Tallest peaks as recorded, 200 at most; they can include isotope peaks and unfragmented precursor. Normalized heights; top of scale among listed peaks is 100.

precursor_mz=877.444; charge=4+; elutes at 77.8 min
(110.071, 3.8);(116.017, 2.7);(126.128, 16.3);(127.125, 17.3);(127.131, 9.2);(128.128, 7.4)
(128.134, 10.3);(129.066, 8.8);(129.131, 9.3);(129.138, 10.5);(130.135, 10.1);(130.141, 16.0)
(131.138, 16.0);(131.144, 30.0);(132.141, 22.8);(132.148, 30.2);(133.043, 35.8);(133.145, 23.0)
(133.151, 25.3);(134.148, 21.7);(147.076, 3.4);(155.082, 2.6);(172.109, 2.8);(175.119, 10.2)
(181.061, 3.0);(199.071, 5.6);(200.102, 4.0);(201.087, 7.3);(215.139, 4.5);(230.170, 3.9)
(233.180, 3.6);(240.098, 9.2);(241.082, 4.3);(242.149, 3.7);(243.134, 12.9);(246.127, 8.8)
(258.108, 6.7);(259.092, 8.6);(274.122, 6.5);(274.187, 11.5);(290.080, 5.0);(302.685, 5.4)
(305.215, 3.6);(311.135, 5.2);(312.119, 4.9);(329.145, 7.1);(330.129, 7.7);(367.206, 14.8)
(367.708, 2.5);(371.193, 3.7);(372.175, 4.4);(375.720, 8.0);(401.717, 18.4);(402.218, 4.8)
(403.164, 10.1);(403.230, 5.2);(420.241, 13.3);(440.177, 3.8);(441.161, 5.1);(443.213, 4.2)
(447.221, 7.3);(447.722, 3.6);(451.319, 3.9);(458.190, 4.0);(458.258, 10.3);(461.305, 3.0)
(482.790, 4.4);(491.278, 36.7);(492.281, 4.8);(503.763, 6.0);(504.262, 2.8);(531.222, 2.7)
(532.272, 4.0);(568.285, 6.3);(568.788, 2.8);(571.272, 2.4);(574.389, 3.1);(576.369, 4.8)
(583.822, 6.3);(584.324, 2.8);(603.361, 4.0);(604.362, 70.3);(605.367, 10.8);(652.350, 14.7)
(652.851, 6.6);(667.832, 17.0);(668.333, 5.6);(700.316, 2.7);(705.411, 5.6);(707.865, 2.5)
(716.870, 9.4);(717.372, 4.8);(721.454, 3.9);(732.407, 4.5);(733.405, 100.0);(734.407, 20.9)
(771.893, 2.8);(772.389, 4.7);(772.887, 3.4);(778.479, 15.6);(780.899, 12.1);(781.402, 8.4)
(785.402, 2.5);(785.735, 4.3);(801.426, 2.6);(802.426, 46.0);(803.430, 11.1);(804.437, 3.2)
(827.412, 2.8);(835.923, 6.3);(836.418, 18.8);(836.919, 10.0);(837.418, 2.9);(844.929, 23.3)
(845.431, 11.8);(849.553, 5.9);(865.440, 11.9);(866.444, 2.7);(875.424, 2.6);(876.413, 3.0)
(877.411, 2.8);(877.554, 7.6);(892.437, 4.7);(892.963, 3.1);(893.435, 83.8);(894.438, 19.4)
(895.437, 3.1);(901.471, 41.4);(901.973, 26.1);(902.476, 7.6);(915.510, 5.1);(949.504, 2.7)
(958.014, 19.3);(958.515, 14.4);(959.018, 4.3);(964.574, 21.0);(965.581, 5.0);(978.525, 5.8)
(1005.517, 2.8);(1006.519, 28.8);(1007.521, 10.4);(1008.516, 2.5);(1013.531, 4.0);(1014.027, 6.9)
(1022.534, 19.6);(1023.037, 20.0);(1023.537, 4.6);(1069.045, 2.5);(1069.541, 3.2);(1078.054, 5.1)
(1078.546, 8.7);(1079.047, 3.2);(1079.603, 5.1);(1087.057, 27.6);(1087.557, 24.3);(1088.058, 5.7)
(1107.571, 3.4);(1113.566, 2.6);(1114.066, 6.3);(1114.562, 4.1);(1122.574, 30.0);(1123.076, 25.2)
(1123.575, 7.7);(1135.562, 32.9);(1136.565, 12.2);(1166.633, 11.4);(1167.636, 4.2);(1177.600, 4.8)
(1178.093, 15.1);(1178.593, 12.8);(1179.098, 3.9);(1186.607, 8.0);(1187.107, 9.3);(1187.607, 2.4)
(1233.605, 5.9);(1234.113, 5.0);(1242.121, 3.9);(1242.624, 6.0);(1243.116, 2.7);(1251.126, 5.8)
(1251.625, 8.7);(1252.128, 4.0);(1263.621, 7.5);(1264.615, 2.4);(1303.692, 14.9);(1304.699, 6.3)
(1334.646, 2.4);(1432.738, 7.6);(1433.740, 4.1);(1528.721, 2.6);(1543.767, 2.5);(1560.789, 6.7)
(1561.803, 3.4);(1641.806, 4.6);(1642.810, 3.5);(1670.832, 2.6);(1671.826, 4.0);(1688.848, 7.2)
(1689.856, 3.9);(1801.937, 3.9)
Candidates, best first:
  [TMTpro]-DALEC[Carbamidomethyl]LEQAEEIIQQEHSDK[TMTpro]EEVR | very high
Intensity explained: 83%
Cleavages seen: 23 of 23
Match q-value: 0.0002
Species: Homo sapiens
Order taken from the database: none
What each peak is:
y1+	175.119
y2+	274.187
y3+	403.230
y4+	532.272
y5+	964.574
y5++	482.790
y6+	1079.603
y7+	1166.633
y7++	583.822
y8+	1303.692
y8++	652.350
y9+	1432.738
y9++	716.870
y10+	1560.789
y10++	780.899
y11+	1688.848
y11++	844.929
y12+	1801.937
y12++	901.471
y13++	958.014
y14++	1022.534
y15++	1087.057
y16++	1122.574
y17++	1186.607
y18++	1251.126
b1+	420.241
b2+	491.278
b3+	604.362
b4+	733.405
b5+	893.435
b6+	1006.519
b7+	1135.562
b8+	1263.621
b9+	1334.646
y9-H2O++	707.865
y10-NH3+	1543.767
y10-H2O++	771.893
y10-NH3++	772.389
y11-H2O+	1670.832
y11-NH3+	1671.826
y11-H2O++	835.923
y11-NH3++	836.418
y12-NH3++	892.963
y13-NH3++	949.504
y14-H2O++	1013.531
y14-NH3++	1014.027
y15-H2O++	1078.054
y16-H2O++	1113.566
y16-NH3++	1114.066
y17-H2O++	1177.600
y17-NH3++	1178.093
y18-H2O++	1242.121
b5-H2O+	875.424
a3+	576.369
a4+	705.411
a5+	865.440
a6+	978.525
a7+	1107.571
int. QA-CO	172.109
int. QA	200.102
int. AE	201.087
int. LE-CO	215.139
int. EQ-H2O	240.098
int. EE-H2O	241.082
int. IQ	242.149
int. LE	243.134
int. C[Carbamidomethyl]L-CO	246.127
int. EQ	258.108
int. EE	259.092
int. C[Carbamidomethyl]L	274.122
int. EC[Carbamidomethyl]	290.080
int. EQA-H2O	311.135
int. AEE-H2O	312.119
int. EQA	329.145
int. AEE	330.129
int. LEQ	371.193
int. EEI	372.175
int. LEC[Carbamidomethyl]	403.164
int. AEEI	443.213
int. EQAE	458.190
int. C[Carbamidomethyl]LEQ	531.222
imm H	110.071
imm C(cam)	133.043
tag ion	305.215
reporter ion	126.128
reporter ion	127.125
reporter ion	127.131
reporter ion	128.128
reporter ion	128.134
reporter ion	129.131
reporter ion	129.138
reporter ion	130.135
reporter ion	130.141
reporter ion	131.138
reporter ion	131.144
reporter ion	132.141
reporter ion	132.148
reporter ion	133.145
reporter ion	133.151
reporter ion	134.148
b2+ isotope	492.281
y7++ isotope	584.324
b3+ isotope	605.367
y8++ isotope	652.851
y9++ isotope	717.372
b4+ isotope	734.407
y10-NH3++ isotope	772.887
y10++ isotope	781.402
y11-NH3++ isotope	836.919
y11-NH3++ 2nd isotope	837.418
y11++ isotope	845.431
a5+ isotope	866.444
b5+ isotope	894.438
b5+ 2nd isotope	895.437
y12++ isotope	901.973
y12++ 2nd isotope	902.476
y13++ isotope	958.515
y13++ 2nd isotope	959.018
y5+ isotope	965.581
b6+ isotope	1007.521
b6+ 2nd isotope	1008.516
y14++ isotope	1023.037
y14++ 2nd isotope	1023.537
y15++ isotope	1087.557
y15++ 2nd isotope	1088.058
y16-NH3++ isotope	1114.562
y16++ isotope	1123.076
y16++ 2nd isotope	1123.575
b7+ isotope	1136.565
y7+ isotope	1167.636
y17-NH3++ isotope	1178.593
y17-NH3++ 2nd isotope	1179.098
y17++ isotope	1187.107
y17++ 2nd isotope	1187.607
y18-H2O++ isotope	1242.624
y18-H2O++ 2nd isotope	1243.116
y18++ isotope	1251.625
y18++ 2nd isotope	1252.128
b8+ isotope	1264.615
y8+ isotope	1304.699
y9+ isotope	1433.740
y10+ isotope	1561.803
y11+ isotope	1689.856

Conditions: Sample species: Homo sapiens. Sample details: strain: HEC-50B; material: cells; time: 12 days culture; extract: phosphopeptides (Fe-NTA enrichment); mixed conditions: wild type and MAPK14 knockout, 2D monolayer and 3D spheroid; fraction: 1. The digest was prepared with trypsin. The mass spectrometer used was Orbitrap Exploris 480, with HCD as the fragmentation method.